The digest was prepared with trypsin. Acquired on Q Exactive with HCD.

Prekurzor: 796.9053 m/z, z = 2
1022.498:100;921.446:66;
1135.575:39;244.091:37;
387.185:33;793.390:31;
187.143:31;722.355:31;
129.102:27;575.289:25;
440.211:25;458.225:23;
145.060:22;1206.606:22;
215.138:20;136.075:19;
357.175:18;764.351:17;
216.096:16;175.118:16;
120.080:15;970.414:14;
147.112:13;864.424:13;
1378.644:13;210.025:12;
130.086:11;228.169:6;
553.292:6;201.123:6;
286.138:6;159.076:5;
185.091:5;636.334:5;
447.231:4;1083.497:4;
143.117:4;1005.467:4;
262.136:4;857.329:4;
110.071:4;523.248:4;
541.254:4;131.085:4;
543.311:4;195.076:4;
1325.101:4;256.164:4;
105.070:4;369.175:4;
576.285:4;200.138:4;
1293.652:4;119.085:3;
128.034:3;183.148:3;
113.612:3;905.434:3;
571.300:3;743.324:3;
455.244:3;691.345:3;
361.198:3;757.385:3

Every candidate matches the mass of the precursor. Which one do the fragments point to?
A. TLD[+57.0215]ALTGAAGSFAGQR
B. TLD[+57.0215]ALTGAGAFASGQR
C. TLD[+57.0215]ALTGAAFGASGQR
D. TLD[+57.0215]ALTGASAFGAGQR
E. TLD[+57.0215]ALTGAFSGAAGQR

Option C. Matches among the b and y ions: 13 for A, 13 for B, 15 for C, 12 for D and 12 for E.

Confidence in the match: 0.90
Peak labels:
y11	1022.498
y10	921.446
y12	1135.575
int D[+57.0215]A	244.091
b3	387.185
y8	793.390
a2	187.143
y7	722.355
y6	575.289
b4-H2O	440.211
b4	458.225
int SG	145.060
y13	1206.606
b2	215.138
int LD[+57.0215]A	357.175
int GAS	216.096
y1	175.118
immonium F	120.080
y9	864.424
y14	1378.644
b5-H2O	553.292
int LD[+57.0215]	286.138
int TG	159.076
y4	447.231
y11-NH3	1005.467
a5	543.311
b3-H2O	369.175
b5	571.300